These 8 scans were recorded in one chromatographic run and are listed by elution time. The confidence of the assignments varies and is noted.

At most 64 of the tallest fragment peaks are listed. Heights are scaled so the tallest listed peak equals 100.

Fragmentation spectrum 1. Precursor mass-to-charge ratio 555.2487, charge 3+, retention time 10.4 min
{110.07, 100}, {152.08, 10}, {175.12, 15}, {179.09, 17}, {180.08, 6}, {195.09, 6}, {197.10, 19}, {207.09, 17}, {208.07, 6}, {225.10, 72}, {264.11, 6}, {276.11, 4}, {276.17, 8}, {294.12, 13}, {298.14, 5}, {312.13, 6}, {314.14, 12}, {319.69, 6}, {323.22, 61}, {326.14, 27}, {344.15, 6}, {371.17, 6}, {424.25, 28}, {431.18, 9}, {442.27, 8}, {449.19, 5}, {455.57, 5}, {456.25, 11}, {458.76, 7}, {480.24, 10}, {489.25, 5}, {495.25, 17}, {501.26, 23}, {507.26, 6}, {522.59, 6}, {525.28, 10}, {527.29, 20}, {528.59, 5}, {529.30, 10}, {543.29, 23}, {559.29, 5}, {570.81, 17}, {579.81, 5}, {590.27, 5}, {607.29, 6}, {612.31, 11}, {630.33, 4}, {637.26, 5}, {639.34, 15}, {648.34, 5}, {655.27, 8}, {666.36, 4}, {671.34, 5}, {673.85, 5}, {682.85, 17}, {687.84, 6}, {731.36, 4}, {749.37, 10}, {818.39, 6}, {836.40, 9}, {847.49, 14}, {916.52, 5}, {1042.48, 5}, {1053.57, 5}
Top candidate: [TMTpro]-HSHSHS[Phospho]PM[Oxidation]STR
Reliability: 0.80
Could also be: [TMTpro]-HSHS[Phospho]HSPM[Oxidation]STR - 0.20
These differ only in where the modification sits.
Fragment matches for the first candidate:
{110.07, 100} immonium H, {152.08, 10} ?, {175.12, 15} y1, {179.09, 17} ?, {180.08, 6} ?, {195.09, 6} ?, {197.10, 19} ?, {207.09, 17} ?, {208.07, 6} ?, {225.10, 72} ?, {264.11, 6} ?, {276.11, 4} ?, {276.17, 8} y2, {294.12, 13} SHS-H2O internal, {298.14, 5} ?, {312.13, 6} SHS internal, {314.14, 12} ?, {319.69, 6} ?, {323.22, 61} ?, {326.14, 27} ?, {344.15, 6} ?, {371.17, 6} ?, {424.25, 28} ?, {431.18, 9} ?, {442.27, 8} b1, {449.19, 5} SHSH internal, {455.57, 5} ?, {456.25, 11} ?, {458.76, 7} ?, {480.24, 10} b6-H3PO4++, {489.25, 5} ?, {495.25, 17} ?, {501.26, 23} ?, {507.26, 6} ?, {522.59, 6} prec-H3PO4+++, {525.28, 10} ?, {527.29, 20} ?, {528.59, 5} ?, {529.30, 10} b2, {543.29, 23} y5-CH4SO, {559.29, 5} ?, {570.81, 17} ?, {579.81, 5} ?, {590.27, 5} ?, {607.29, 6} y5, {612.31, 11} ?, {630.33, 4} ?, {637.26, 5} ?, {639.34, 15} ?, {648.34, 5} ?, {655.27, 8} ?, {666.36, 4} b3, {671.34, 5} ?, {673.85, 5} ?, {682.85, 17} ?, {687.84, 6} ?, {731.36, 4} ?, {749.37, 10} ?, {818.39, 6} ?, {836.40, 9} ?, {847.49, 14} ?, {916.52, 5} ?, {1042.48, 5} ?, {1053.57, 5} ?

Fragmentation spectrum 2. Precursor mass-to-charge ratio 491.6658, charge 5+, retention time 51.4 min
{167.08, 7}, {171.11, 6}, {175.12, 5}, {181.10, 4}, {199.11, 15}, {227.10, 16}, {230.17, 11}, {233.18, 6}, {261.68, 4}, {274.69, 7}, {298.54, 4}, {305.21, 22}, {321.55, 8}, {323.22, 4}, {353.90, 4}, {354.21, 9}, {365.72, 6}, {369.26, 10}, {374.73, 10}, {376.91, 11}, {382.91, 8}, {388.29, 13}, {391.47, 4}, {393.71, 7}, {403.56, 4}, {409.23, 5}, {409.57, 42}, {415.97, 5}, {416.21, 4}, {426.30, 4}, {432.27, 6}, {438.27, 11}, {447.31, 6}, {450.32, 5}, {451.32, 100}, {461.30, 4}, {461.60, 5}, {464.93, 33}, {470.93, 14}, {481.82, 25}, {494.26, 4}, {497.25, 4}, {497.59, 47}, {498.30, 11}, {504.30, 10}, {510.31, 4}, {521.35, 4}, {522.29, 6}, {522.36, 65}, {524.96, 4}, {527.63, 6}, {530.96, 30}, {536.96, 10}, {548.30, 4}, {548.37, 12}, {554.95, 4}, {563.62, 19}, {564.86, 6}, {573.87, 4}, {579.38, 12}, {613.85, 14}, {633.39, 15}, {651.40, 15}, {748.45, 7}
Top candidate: [TMTpro]-K[TMTpro]RS[Phospho]PS[Phospho]PSPTPEAK[TMTpro]
Reliability: 0.65
Could also be: [TMTpro]-K[TMTpro]RS[Phospho]PSPS[Phospho]PTPEAK[TMTpro] - 0.20; [TMTpro]-K[TMTpro]RS[Phospho]PSPSPT[Phospho]PEAK[TMTpro] - 0.05
These differ only in where the modification sits.
Fragment matches for the first candidate:
{167.08, 7} ?, {171.11, 6} ?, {175.12, 5} ?, {181.10, 4} ?, {199.11, 15} ?, {227.10, 16} ?, {230.17, 11} ?, {233.18, 6} ?, {261.68, 4} y2++, {274.69, 7} ?, {298.54, 4} b2+++, {305.21, 22} intact tag, {321.55, 8} ?, {323.22, 4} ?, {353.90, 4} ?, {354.21, 9} b3+++, {365.72, 6} y4-H2O++, {369.26, 10} b1++, {374.73, 10} y4++, {376.91, 11} ?, {382.91, 8} ?, {388.29, 13} ?, {391.47, 4} ?, {393.71, 7} ?, {403.56, 4} ?, {409.23, 5} ?, {409.57, 42} ?, {415.97, 5} ?, {416.21, 4} ?, {426.30, 4} ?, {432.27, 6} ?, {438.27, 11} ?, {447.31, 6} b2++, {450.32, 5} ?, {451.32, 100} y1, {461.30, 4} ?, {461.60, 5} ?, {464.93, 33} ?, {470.93, 14} ?, {481.82, 25} b3-H3PO4++, {494.26, 4} ?, {497.25, 4} ?, {497.59, 47} ?, {498.30, 11} ?, {504.30, 10} ?, {510.31, 4} ?, {521.35, 4} ?, {522.29, 6} ?, {522.36, 65} y2, {524.96, 4} ?, {527.63, 6} ?, {530.96, 30} ?, {536.96, 10} ?, {548.30, 4} ?, {548.37, 12} ?, {554.95, 4} ?, {563.62, 19} ?, {564.86, 6} ?, {573.87, 4} ?, {579.38, 12} ?, {613.85, 14} b5-H3PO4++, {633.39, 15} y3-H2O, {651.40, 15} y3, {748.45, 7} y4

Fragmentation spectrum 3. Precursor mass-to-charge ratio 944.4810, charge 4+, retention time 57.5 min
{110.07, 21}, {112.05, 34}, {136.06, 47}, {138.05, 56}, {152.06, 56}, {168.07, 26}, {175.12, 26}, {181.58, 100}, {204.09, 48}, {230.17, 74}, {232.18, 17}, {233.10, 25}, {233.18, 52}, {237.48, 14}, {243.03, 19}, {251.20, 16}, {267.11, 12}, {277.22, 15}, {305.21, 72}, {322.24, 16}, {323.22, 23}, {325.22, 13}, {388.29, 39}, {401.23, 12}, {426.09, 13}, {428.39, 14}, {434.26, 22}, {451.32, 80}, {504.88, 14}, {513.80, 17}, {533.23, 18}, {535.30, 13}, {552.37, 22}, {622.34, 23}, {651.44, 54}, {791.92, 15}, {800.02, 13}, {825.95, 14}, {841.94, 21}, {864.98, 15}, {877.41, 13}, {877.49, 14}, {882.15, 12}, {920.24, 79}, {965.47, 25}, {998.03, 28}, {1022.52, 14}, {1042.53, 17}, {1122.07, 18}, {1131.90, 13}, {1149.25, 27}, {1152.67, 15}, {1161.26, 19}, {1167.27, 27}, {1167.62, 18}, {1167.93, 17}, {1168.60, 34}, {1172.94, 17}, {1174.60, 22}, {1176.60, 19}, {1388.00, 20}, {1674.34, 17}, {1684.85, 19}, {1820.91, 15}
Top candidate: [TMTpro]-ETSVS[Phospho]K[TMTpro]EDTDHEEK[TMTpro]ASNEDVTK[TMTpro]
Reliability: 0.55
Could also be: [TMTpro]-ETSVSK[TMTpro]EDT[Phospho]DHEEK[TMTpro]ASNEDVTK[TMTpro] - 0.20; [TMTpro]-ETS[Phospho]VSK[TMTpro]EDTDHEEK[TMTpro]ASNEDVTK[TMTpro] - 0.10
These differ only in where the modification sits.
Fragment matches for the first candidate:
{110.07, 21} immonium H, {112.05, 34} ?, {136.06, 47} ?, {138.05, 56} ?, {152.06, 56} ?, {168.07, 26} ?, {175.12, 26} ?, {181.58, 100} ?, {204.09, 48} ?, {230.17, 74} ?, {232.18, 17} ?, {233.10, 25} ?, {233.18, 52} ?, {237.48, 14} ?, {243.03, 19} ?, {251.20, 16} ?, {267.11, 12} ?, {277.22, 15} ?, {305.21, 72} intact tag, {322.24, 16} ?, {323.22, 23} ?, {325.22, 13} ?, {388.29, 39} ?, {401.23, 12} ?, {426.09, 13} ?, {428.39, 14} ?, {434.26, 22} b1, {451.32, 80} y1, {504.88, 14} ?, {513.80, 17} ?, {533.23, 18} ?, {535.30, 13} b2, {552.37, 22} y2, {622.34, 23} b3, {651.44, 54} y3, {791.92, 15} ?, {800.02, 13} ?, {825.95, 14} ?, {841.94, 21} b10-H3PO4++, {864.98, 15} y10++, {877.41, 13} ?, {877.49, 14} y5-H2O, {882.15, 12} ?, {920.24, 79} ?, {965.47, 25} ?, {998.03, 28} y12++, {1022.52, 14} ?, {1042.53, 17} ?, {1122.07, 18} ?, {1131.90, 13} ?, {1149.25, 27} ?, {1152.67, 15} ?, {1161.26, 19} ?, {1167.27, 27} ?, {1167.62, 18} y8, {1167.93, 17} ?, {1168.60, 34} ?, {1172.94, 17} ?, {1174.60, 22} ?, {1176.60, 19} ?, {1388.00, 20} ?, {1674.34, 17} ?, {1684.85, 19} ?, {1820.91, 15} ?

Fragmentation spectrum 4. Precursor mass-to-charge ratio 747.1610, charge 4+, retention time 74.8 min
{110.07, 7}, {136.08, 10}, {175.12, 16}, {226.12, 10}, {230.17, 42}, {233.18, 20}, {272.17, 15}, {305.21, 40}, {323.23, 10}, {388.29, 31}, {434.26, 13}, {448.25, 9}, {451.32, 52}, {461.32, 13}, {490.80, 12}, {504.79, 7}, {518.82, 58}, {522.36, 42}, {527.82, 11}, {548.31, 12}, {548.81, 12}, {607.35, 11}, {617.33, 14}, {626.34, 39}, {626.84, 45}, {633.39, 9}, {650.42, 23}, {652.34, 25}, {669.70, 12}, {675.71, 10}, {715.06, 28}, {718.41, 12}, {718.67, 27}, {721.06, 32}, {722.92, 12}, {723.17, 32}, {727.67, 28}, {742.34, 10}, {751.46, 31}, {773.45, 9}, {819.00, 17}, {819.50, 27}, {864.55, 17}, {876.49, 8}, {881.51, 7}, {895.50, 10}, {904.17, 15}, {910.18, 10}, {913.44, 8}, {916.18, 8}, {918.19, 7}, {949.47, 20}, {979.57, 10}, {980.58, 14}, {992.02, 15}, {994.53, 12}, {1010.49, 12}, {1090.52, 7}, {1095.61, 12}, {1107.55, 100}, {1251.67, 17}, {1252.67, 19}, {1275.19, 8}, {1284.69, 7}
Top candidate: [TMTpro]-RYPSSISSS[Phospho]PQK[TMTpro]DLTQAK[TMTpro]
Reliability: 0.90
Could also be: [TMTpro]-RYPSSISS[Phospho]SPQK[TMTpro]DLTQAK[TMTpro] - 0.10
These differ only in where the modification sits.
Mods: a TMTpro tag on the N-terminus, phosphorylation on S9, a TMTpro tag on K12 and a TMTpro tag on K18
Intensity explained: 40%
Fragment matches for the first candidate:
{110.07, 7} ?, {136.08, 10} immonium Y, {175.12, 16} ?, {226.12, 10} ?, {230.17, 42} ?, {233.18, 20} ?, {272.17, 15} ?, {305.21, 40} intact tag, {323.23, 10} ?, {388.29, 31} ?, {434.26, 13} ?, {448.25, 9} b5++, {451.32, 52} y1, {461.32, 13} b1, {490.80, 12} ?, {504.79, 7} b6++, {518.82, 58} ?, {522.36, 42} y2, {527.82, 11} ?, {548.31, 12} b7++, {548.81, 12} b7++ 13C, {607.35, 11} b2-NH3, {617.33, 14} ?, {626.34, 39} b9-H3PO4++, {626.84, 45} b9-H3PO4++ 13C, {633.39, 9} y3-NH3, {650.42, 23} y3, {652.34, 25} ?, {669.70, 12} ?, {675.71, 10} ?, {715.06, 28} ?, {718.41, 12} ?, {718.67, 27} ?, {721.06, 32} ?, {722.92, 12} ?, {723.17, 32} ?, {727.67, 28} ?, {742.34, 10} ?, {751.46, 31} y4, {773.45, 9} PQK[TMTpro]D internal, {819.00, 17} y9++, {819.50, 27} y9++ 13C, {864.55, 17} y5, {876.49, 8} ?, {881.51, 7} ?, {895.50, 10} b5, {904.17, 15} ?, {910.18, 10} ?, {913.44, 8} ?, {916.18, 8} ?, {918.19, 7} ?, {949.47, 20} ?, {979.57, 10} y6, {980.58, 14} ?, {992.02, 15} ?, {994.53, 12} ?, {1010.49, 12} ?, {1090.52, 7} ?, {1095.61, 12} b7, {1107.55, 100} ?, {1251.67, 17} b9-H3PO4, {1252.67, 19} b9-H3PO4 13C, {1275.19, 8} ?, {1284.69, 7} ?

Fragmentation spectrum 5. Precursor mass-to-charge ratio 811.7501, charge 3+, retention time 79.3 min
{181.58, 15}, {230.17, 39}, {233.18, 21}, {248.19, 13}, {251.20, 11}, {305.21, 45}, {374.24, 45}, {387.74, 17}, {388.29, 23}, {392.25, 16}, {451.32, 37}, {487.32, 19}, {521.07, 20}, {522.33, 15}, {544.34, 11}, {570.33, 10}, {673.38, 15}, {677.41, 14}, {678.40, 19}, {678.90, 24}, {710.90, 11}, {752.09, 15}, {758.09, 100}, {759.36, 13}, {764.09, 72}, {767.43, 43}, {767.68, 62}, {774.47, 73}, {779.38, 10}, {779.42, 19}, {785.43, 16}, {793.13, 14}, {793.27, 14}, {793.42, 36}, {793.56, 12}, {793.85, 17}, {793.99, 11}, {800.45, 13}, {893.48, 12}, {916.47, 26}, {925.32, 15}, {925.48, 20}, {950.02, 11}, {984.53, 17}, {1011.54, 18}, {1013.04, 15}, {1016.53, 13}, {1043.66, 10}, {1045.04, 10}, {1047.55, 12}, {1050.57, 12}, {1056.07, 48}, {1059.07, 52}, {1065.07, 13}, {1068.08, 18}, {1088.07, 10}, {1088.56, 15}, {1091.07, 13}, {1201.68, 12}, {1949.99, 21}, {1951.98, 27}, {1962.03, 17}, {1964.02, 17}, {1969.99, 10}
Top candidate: [TMTpro]-S[Phospho]LGEQDQM[Oxidation]TLRPPEK[TMTpro]
Reliability: 0.99
Mods: a TMTpro tag on the N-terminus, phosphorylation on S1, oxidation on M8 and a TMTpro tag on K15
Intensity explained: 21%
Fragment matches:
{181.58, 15} ?, {230.17, 39} ?, {233.18, 21} ?, {248.19, 13} ?, {251.20, 11} ?, {305.21, 45} intact tag, {374.24, 45} ?, {387.74, 17} y4++, {388.29, 23} ?, {392.25, 16} ?, {451.32, 37} y1, {487.32, 19} b2-H3PO4, {521.07, 20} ?, {522.33, 15} y6++, {544.34, 11} b3-H3PO4, {570.33, 10} ?, {673.38, 15} b4-H3PO4, {677.41, 14} y3, {678.40, 19} ?, {678.90, 24} ?, {710.90, 11} ?, {752.09, 15} ?, {758.09, 100} ?, {759.36, 13} ?, {764.09, 72} ?, {767.43, 43} ?, {767.68, 62} ?, {774.47, 73} y4, {779.38, 10} ?, {779.42, 19} ?, {785.43, 16} ?, {793.13, 14} ?, {793.27, 14} ?, {793.42, 36} ?, {793.56, 12} ?, {793.85, 17} ?, {793.99, 11} ?, {800.45, 13} ?, {893.48, 12} ?, {916.47, 26} b6-H3PO4, {925.32, 15} ?, {925.48, 20} ?, {950.02, 11} ?, {984.53, 17} ?, {1011.54, 18} ?, {1013.04, 15} ?, {1016.53, 13} ?, {1043.66, 10} y6, {1045.04, 10} ?, {1047.55, 12} ?, {1050.57, 12} ?, {1056.07, 48} ?, {1059.07, 52} ?, {1065.07, 13} ?, {1068.08, 18} ?, {1088.07, 10} ?, {1088.56, 15} ?, {1091.07, 13} ?, {1201.68, 12} ?, {1949.99, 21} ?, {1951.98, 27} ?, {1962.03, 17} y14, {1964.02, 17} ?, {1969.99, 10} ?

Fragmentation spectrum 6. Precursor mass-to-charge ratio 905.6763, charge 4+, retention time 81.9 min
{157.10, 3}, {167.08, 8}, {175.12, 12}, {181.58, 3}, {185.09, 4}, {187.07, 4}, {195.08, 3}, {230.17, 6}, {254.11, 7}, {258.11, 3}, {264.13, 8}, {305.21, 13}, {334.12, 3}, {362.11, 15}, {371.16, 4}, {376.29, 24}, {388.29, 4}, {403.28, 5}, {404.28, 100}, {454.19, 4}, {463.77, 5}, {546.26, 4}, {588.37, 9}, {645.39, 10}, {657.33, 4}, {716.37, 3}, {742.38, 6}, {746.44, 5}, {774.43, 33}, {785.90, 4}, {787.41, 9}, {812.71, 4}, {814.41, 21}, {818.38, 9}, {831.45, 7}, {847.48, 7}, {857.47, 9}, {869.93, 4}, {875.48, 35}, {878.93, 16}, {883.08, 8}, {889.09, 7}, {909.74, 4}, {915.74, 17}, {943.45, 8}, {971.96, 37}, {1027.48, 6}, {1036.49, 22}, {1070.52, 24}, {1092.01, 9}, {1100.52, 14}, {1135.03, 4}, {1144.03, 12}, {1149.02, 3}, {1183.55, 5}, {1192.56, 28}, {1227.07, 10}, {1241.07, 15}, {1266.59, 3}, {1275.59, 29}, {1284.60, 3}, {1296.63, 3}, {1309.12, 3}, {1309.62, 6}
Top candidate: [TMTpro]-VPSGETPPS[Phospho]PSQEGEEGSGLSRPGEAGLGGQER
Reliability: 0.75
Could also be: [TMTpro]-VPSGETPPSPS[Phospho]QEGEEGSGLSRPGEAGLGGQER - 0.20
These differ only in where the modification sits.
Fragment matches for the first candidate:
{157.10, 3} PS-CO internal, {167.08, 8} PS-H2O internal, {175.12, 12} y1, {181.58, 3} ?, {185.09, 4} PS internal, {187.07, 4} GE internal, {195.08, 3} ?, {230.17, 6} ?, {254.11, 7} ?, {258.11, 3} QE internal, {264.13, 8} ?, {305.21, 13} intact tag, {334.12, 3} ?, {362.11, 15} PPS[Phospho] internal, {371.16, 4} PSGE internal, {376.29, 24} a1, {388.29, 4} ?, {403.28, 5} ?, {404.28, 100} b1, {454.19, 4} ?, {463.77, 5} ?, {546.26, 4} y5, {588.37, 9} b3, {645.39, 10} b4, {657.33, 4} y13++, {716.37, 3} y7, {742.38, 6} y15++, {746.44, 5} a5, {774.43, 33} b5, {785.90, 4} y16++, {787.41, 9} y8, {812.71, 4} ?, {814.41, 21} y17++, {818.38, 9} ?, {831.45, 7} ?, {847.48, 7} a6, {857.47, 9} b6-H2O, {869.93, 4} y18-H2O++, {875.48, 35} b6, {878.93, 16} y18++, {883.08, 8} ?, {889.09, 7} ?, {909.74, 4} ?, {915.74, 17} y27+++, {943.45, 8} y19++, {971.96, 37} y20++, {1027.48, 6} y21-H2O++, {1036.49, 22} y21++, {1070.52, 24} y11, {1092.01, 9} y22-NH3++, {1100.52, 14} y22++, {1135.03, 4} y23-H2O++, {1144.03, 12} y23++, {1149.02, 3} ?, {1183.55, 5} y24-H2O++, {1192.56, 28} y24++, {1227.07, 10} y25-H3PO4++, {1241.07, 15} ?, {1266.59, 3} b22-H2O++, {1275.59, 29} b22++, {1284.60, 3} ?, {1296.63, 3} y13-NH3, {1309.12, 3} ?, {1309.62, 6} ?

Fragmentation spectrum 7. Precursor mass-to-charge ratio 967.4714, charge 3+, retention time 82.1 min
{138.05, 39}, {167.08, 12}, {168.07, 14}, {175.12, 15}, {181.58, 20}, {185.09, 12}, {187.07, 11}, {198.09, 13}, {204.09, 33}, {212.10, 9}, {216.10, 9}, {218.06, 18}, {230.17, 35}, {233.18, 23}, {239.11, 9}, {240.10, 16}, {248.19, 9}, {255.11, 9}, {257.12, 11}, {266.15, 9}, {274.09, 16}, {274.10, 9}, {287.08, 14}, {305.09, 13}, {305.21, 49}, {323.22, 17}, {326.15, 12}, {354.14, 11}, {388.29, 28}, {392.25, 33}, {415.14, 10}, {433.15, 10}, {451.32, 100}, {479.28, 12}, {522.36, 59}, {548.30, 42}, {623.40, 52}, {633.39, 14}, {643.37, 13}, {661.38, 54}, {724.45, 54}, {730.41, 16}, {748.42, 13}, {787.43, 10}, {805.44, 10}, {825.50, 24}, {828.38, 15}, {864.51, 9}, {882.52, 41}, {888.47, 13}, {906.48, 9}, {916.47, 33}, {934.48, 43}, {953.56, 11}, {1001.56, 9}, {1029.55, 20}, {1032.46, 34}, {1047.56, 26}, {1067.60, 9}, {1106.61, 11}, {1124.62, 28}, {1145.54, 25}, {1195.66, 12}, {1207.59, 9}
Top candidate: [TMTpro]-SSS[Phospho]ISGEIC[Carbamidomethyl]GSQQAGGGAGTTTAK[TMTpro]
Reliability: 0.90
Mods: a TMTpro tag on the N-terminus, phosphorylation on S3, carbamidomethylation on C9 and a TMTpro tag on K24
Intensity explained: 64%
Fragment matches:
{138.05, 39} ?, {167.08, 12} ?, {168.07, 14} ?, {175.12, 15} ?, {181.58, 20} ?, {185.09, 12} ?, {187.07, 11} GE internal, {198.09, 13} SQ-H2O internal, {204.09, 33} ?, {212.10, 9} ?, {216.10, 9} SQ internal, {218.06, 18} C[Carbamidomethyl]G internal, {230.17, 35} ?, {233.18, 23} ?, {239.11, 9} ?, {240.10, 16} ?, {248.19, 9} ?, {255.11, 9} ?, {257.12, 11} QQ internal, {266.15, 9} ?, {274.09, 16} ?, {274.10, 9} SGE internal, {287.08, 14} C[Carbamidomethyl]GS-H2O internal, {305.09, 13} C[Carbamidomethyl]GS internal, {305.21, 49} intact tag, {323.22, 17} ?, {326.15, 12} ?, {354.14, 11} ?, {388.29, 28} ?, {392.25, 33} b1, {415.14, 10} ?, {433.15, 10} C[Carbamidomethyl]GSQ internal, {451.32, 100} y1, {479.28, 12} b2, {522.36, 59} y2, {548.30, 42} b3-H3PO4, {623.40, 52} y3, {633.39, 14} ?, {643.37, 13} ?, {661.38, 54} b4-H3PO4, {724.45, 54} y4, {730.41, 16} ?, {748.42, 13} b5-H3PO4, {787.43, 10} ?, {805.44, 10} b6-H3PO4, {825.50, 24} y5, {828.38, 15} b5-H2O, {864.51, 9} y6-H2O, {882.52, 41} y6, {888.47, 13} ?, {906.48, 9} ?, {916.47, 33} ?, {934.48, 43} b7-H3PO4, {953.56, 11} y7, {1001.56, 9} ?, {1029.55, 20} ?, {1032.46, 34} b7, {1047.56, 26} b8-H3PO4, {1067.60, 9} y9, {1106.61, 11} y10-H2O, {1124.62, 28} y10, {1145.54, 25} b8, {1195.66, 12} y11, {1207.59, 9} b9-H3PO4

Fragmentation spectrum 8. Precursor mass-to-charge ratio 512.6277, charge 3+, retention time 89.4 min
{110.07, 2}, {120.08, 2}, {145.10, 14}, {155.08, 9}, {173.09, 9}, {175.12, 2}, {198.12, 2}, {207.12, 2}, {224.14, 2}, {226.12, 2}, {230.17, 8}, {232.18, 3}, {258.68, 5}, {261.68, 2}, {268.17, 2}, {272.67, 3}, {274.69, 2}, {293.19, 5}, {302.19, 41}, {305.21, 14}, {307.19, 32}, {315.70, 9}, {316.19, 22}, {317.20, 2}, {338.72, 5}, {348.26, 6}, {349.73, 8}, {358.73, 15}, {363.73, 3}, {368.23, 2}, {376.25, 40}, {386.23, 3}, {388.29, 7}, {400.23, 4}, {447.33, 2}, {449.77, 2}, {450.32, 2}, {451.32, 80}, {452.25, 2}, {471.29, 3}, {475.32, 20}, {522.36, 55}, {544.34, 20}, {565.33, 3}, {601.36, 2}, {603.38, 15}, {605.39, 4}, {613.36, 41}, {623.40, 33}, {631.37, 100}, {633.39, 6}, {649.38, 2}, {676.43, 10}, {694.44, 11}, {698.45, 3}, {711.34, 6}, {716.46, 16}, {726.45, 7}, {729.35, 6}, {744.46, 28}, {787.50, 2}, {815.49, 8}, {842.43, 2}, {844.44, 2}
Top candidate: [TMTpro]-AVS[Phospho]SLATAK[TMTpro]
Reliability: 0.98
Mods: a TMTpro tag on the N-terminus, phosphorylation on S3 and a TMTpro tag on K9
Intensity explained: 62%
Fragment matches:
{110.07, 2} ?, {120.08, 2} ?, {145.10, 14} AT-CO internal, {155.08, 9} AT-H2O internal, {173.09, 9} AT internal, {175.12, 2} ?, {198.12, 2} ?, {207.12, 2} ?, {224.14, 2} ?, {226.12, 2} ?, {230.17, 8} ?, {232.18, 3} ?, {258.68, 5} ?, {261.68, 2} y2++, {268.17, 2} ?, {272.67, 3} ?, {274.69, 2} ?, {293.19, 5} ?, {302.19, 41} ?, {305.21, 14} intact tag, {307.19, 32} ?, {315.70, 9} ?, {316.19, 22} ?, {317.20, 2} ?, {338.72, 5} y4-H2O++, {348.26, 6} a1, {349.73, 8} ?, {358.73, 15} ?, {363.73, 3} ?, {368.23, 2} ?, {376.25, 40} b1, {386.23, 3} ?, {388.29, 7} ?, {400.23, 4} ?, {447.33, 2} a2, {449.77, 2} ?, {450.32, 2} ?, {451.32, 80} y1, {452.25, 2} ?, {471.29, 3} ?, {475.32, 20} b2, {522.36, 55} y2, {544.34, 20} b3-H3PO4, {565.33, 3} ?, {601.36, 2} ?, {603.38, 15} ?, {605.39, 4} y3-H2O, {613.36, 41} ?, {623.40, 33} y3, {631.37, 100} b4-H3PO4, {633.39, 6} ?, {649.38, 2} ?, {676.43, 10} y4-H2O, {694.44, 11} y4, {698.45, 3} ?, {711.34, 6} b4-H2O, {716.46, 16} ?, {726.45, 7} ?, {729.35, 6} b4, {744.46, 28} b5-H3PO4, {787.50, 2} ?, {815.49, 8} b6-H3PO4, {842.43, 2} b5, {844.44, 2} ?

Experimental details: Derived from Homo sapiens. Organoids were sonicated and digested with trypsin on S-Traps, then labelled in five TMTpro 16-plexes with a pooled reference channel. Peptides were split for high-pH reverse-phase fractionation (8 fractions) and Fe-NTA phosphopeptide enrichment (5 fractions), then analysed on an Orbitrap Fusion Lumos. Sample details: material: cortical organoids. Digestion enzyme: trypsin. The spectra come from Orbitrap Fusion Lumos, and fragmentation was by HCD.